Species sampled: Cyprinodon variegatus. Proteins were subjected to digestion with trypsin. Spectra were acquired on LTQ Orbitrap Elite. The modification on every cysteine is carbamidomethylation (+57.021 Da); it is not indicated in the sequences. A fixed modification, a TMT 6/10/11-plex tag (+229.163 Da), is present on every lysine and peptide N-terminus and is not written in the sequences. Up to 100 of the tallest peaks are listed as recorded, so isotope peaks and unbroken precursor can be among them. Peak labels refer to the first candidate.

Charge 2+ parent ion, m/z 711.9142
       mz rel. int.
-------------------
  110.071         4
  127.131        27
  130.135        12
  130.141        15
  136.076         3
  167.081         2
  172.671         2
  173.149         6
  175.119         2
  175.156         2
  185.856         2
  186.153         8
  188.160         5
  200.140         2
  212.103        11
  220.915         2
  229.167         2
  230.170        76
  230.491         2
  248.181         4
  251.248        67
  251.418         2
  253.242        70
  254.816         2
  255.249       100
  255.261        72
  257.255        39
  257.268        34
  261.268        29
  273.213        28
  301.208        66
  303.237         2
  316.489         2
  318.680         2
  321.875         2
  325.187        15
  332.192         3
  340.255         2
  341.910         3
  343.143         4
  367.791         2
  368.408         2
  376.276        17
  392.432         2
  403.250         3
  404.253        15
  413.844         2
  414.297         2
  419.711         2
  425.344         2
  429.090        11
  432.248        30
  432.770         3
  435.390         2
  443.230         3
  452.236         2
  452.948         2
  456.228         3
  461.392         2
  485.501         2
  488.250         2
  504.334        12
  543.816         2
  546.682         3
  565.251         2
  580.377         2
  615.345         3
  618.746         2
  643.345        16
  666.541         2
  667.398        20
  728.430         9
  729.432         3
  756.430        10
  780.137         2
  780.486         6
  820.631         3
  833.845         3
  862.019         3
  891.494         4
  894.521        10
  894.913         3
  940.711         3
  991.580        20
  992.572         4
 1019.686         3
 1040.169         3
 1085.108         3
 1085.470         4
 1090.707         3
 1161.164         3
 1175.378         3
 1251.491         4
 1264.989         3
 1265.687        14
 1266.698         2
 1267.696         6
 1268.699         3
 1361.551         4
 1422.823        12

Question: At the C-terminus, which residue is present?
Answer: The residue is lysine (K).

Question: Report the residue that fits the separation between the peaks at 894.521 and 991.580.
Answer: Subtraction gives 97.059, which matches the residue mass of proline (P) (97.053).

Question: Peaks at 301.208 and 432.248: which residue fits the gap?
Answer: The gap amounts to 131.040; the matching residue is methionine (M) at residue mass 131.040.

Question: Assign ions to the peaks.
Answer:
y1+ +K	376.276
y2+ +Q	504.334
y3+ +Y	667.398
y4+ +L	780.486
y5+ +N	894.521
y6+ +P	991.580
b1+ +A	301.208
b2+ +M	432.248
b4+ +PN	643.345
b5+ +L	756.430
a1+	273.213
a2+	404.253
a4+	615.345
a5+	728.430
prec+	1422.823
int. PNL	325.187
int. MPN	343.143
int. MPNL	456.228
int. PNLY	488.250
immonium Y	136.076
cleaved tag	230.170
reporter	127.131
reporter	130.135
reporter	130.141
a5+ isotope	729.432

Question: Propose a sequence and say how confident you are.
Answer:
  AMPNLYQK: confident, 99%

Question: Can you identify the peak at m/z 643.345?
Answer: At m/z 643.345: b4+, corresponding to the first 4 residues (AMPN), charge 1+.

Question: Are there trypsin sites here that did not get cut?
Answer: The peptide contains none.

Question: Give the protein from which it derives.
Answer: Stress-induced-phosphoprotein 1 (A0A3Q2DAR3), residues 129 to 136.

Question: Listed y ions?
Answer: y1, y2, y3, y4, y5 and y6.